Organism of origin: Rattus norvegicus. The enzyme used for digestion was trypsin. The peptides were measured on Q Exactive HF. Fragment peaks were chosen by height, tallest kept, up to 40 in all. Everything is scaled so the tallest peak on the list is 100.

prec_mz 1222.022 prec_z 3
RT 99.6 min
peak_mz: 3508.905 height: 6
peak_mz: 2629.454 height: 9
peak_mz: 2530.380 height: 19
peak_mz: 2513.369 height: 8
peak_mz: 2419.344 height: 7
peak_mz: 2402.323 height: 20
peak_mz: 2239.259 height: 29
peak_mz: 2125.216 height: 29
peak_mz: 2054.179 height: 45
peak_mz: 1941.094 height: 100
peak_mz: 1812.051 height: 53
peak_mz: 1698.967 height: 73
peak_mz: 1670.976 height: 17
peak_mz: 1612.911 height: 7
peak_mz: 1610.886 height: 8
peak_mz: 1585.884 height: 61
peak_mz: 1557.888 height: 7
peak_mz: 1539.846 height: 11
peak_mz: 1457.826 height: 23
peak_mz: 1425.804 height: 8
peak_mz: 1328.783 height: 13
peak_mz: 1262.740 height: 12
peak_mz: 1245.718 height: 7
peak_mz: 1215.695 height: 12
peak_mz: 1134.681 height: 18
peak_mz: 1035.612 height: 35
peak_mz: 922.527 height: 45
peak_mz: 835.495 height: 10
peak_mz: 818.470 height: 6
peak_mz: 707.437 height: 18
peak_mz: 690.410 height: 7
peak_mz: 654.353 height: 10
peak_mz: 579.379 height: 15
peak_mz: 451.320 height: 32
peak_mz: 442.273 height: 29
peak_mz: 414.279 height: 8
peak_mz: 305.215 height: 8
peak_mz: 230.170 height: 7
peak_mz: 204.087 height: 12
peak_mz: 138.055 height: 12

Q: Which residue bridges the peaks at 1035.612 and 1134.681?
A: The difference is 99.069, which corresponds to valine (V), residue mass 99.068.

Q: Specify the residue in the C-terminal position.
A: Lysine [K].

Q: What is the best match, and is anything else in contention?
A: [TMTpro]-HPDK[TMTpro]EIEQLIELANYQVLSQQQK[TMTpro] (0.99)

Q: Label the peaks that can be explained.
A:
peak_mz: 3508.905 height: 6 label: none
peak_mz: 2629.454 height: 9 label: b(17)
peak_mz: 2530.380 height: 19 label: b(16)
peak_mz: 2513.369 height: 8 label: b(16)-NH3
peak_mz: 2419.344 height: 7 label: none
peak_mz: 2402.323 height: 20 label: b(15)
peak_mz: 2239.259 height: 29 label: b(14)
peak_mz: 2125.216 height: 29 label: b(13)
peak_mz: 2054.179 height: 45 label: b(12)
peak_mz: 1941.094 height: 100 label: b(11)
peak_mz: 1812.051 height: 53 label: b(10)
peak_mz: 1698.967 height: 73 label: b(9)
peak_mz: 1670.976 height: 17 label: a(9)
peak_mz: 1612.911 height: 7 label: none
peak_mz: 1610.886 height: 8 label: y(11)
peak_mz: 1585.884 height: 61 label: b(8)
peak_mz: 1557.888 height: 7 label: a(8)
peak_mz: 1539.846 height: 11 label: y(10)
peak_mz: 1457.826 height: 23 label: b(7)
peak_mz: 1425.804 height: 8 label: y(9)
peak_mz: 1328.783 height: 13 label: b(6)
peak_mz: 1262.740 height: 12 label: y(8)
peak_mz: 1245.718 height: 7 label: y(8)-NH3
peak_mz: 1215.695 height: 12 label: b(5)
peak_mz: 1134.681 height: 18 label: y(7)
peak_mz: 1035.612 height: 35 label: y(6)
peak_mz: 922.527 height: 45 label: y(5)
peak_mz: 835.495 height: 10 label: y(4)
peak_mz: 818.470 height: 6 label: y(4)-NH3
peak_mz: 707.437 height: 18 label: y(3)
peak_mz: 690.410 height: 7 label: y(3)-NH3
peak_mz: 654.353 height: 10 label: b(3)
peak_mz: 579.379 height: 15 label: y(2)
peak_mz: 451.320 height: 32 label: y(1)
peak_mz: 442.273 height: 29 label: b(1)
peak_mz: 414.279 height: 8 label: a(1)
peak_mz: 305.215 height: 8 label: tag ion
peak_mz: 230.170 height: 7 label: none
peak_mz: 204.087 height: 12 label: none
peak_mz: 138.055 height: 12 label: none

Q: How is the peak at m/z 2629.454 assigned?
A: The ion observed at m/z 2629.454 is b(17). It represents the first 17 residues (HPDKEIEQLIELANYQV), charge 1+.

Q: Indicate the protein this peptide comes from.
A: Sodium/calcium exchanger 1 (Slc8a1, Q01728), residues 334 to 356.

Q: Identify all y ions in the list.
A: y1, y2, y3, y4, y5, y6, y7, y8, y9, y10 and y11.